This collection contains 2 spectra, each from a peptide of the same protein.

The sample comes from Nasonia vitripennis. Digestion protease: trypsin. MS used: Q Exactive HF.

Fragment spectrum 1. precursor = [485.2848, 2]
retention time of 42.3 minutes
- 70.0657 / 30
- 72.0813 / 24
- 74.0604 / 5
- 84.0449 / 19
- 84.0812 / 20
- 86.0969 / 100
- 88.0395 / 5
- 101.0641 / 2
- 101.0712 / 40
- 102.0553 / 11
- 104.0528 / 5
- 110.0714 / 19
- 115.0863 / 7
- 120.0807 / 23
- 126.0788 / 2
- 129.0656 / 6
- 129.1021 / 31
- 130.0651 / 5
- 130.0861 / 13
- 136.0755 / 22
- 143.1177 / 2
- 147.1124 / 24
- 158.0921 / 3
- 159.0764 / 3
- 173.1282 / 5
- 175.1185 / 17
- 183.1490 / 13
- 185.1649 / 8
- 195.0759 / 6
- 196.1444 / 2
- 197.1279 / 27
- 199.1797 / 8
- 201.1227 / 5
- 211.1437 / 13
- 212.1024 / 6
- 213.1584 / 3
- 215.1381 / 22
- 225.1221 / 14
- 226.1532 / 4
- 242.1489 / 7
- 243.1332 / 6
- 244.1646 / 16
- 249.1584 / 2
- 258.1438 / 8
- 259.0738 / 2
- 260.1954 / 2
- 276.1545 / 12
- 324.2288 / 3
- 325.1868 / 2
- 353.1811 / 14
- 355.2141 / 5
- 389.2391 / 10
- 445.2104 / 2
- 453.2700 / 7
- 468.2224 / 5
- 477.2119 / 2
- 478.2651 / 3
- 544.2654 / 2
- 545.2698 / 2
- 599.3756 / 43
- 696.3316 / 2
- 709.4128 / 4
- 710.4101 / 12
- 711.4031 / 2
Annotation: 147.1124 is y1, 276.1545 is y2, 389.2391 is y3, 599.3756 is y5, 243.1332 is b2, 129.1021 is y1-H2O, 130.0861 is y1-NH3, 258.1438 is y2-H2O, 710.4101 is y6-NH3, 355.2141 is y6-H2O++, 225.1221 is b2-H2O, 353.1811 is b3-H2O, 102.0553 is a1, 215.1381 is a2, 183.1490 is int PL-CO, 211.1437 is int PL, 242.1489 is int LQ, 324.2288 is int PLI, 453.2700 is int PLIE, 70.0657 is immonium P, 84.0449 is immonium E-H2O, 84.0812 is immonium K-NH3, 86.0969 is immonium L/I, 101.0712 is immonium Q
Assignment: ELQPLIEK
Probability correct: 0.99
Not ruled out: none in contention

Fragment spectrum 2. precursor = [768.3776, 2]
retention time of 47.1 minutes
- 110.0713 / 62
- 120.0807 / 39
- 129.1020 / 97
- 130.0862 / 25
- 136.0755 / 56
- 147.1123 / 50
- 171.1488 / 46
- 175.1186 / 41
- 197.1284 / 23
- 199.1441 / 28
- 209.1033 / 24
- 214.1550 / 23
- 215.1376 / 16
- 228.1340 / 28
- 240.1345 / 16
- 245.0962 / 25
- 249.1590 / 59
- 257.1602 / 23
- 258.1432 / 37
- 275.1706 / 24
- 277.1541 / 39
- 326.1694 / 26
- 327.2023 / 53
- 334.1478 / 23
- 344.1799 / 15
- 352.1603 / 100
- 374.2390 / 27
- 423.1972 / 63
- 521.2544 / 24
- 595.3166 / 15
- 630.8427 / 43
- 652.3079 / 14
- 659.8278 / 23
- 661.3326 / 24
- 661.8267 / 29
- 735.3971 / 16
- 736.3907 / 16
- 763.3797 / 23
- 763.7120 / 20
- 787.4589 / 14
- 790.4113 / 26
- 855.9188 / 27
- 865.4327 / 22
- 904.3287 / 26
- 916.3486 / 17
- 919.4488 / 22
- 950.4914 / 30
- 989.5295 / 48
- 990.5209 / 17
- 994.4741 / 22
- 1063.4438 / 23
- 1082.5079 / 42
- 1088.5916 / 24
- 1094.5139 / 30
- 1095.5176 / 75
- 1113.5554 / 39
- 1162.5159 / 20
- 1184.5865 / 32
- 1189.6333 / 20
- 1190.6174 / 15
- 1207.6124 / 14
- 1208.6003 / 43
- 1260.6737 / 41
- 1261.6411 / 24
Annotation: 147.1123 is y1, 275.1706 is y2, 374.2390 is y3, 735.3971 is y6, 950.4914 is y9, 1113.5554 is y10, 1184.5865 is y11, 661.3326 is y12++, 352.1603 is b3, 423.1972 is b4, 1063.4438 is b10, 1162.5159 is b11, 129.1020 is y1-H2O, 130.0862 is y1-NH3, 257.1602 is y2-H2O, 258.1432 is y2-NH3, 334.1478 is b3-H2O, 327.2023 is int VVQ, 110.0713 is immonium H, 120.0807 is immonium F, 136.0755 is immonium Y
Assignment: DVHAYGASDFVVQK
Probability correct: 0.99
Not ruled out: none in contention

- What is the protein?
  Uncharacterized protein (100123404, A0A7M7G8C6).

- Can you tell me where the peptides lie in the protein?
  DVHAYGASDFVVQK (87-100), ELQPLIEK (215-222).

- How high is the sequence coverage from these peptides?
  9% of the protein: 22 of 248 residues.